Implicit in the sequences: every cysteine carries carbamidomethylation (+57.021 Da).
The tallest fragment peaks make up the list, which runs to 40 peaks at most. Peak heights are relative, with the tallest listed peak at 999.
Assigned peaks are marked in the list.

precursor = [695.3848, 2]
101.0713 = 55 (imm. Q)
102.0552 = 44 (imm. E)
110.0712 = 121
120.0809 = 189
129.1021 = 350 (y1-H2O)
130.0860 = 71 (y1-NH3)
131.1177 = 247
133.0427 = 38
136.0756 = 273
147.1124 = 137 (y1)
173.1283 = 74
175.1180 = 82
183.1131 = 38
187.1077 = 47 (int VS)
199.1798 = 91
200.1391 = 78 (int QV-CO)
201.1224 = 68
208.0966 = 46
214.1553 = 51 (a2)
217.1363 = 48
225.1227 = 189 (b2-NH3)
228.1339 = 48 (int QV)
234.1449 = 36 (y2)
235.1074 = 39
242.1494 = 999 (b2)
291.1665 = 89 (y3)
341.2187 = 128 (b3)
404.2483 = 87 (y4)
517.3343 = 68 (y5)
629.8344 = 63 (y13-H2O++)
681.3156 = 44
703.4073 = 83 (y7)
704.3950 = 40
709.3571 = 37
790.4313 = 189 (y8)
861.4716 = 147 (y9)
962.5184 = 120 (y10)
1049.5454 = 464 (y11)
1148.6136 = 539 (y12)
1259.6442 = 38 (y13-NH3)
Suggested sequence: IQVSTASGELLGSK
Estimated confidence: high, 99%
Precursor mass error: +2.8 ppm | Matched intensity: 74% | Source protein: Carboxylic ester hydrolase (100124192, A0A7M6UDJ1) | Measured neutral mass: 1388.755 Da | Order not fixed by the main ion series: I1-Q2, G8-E9

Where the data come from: The sample was sourced from Nasonia vitripennis. The protease here was trypsin. Data acquired on Q Exactive HF.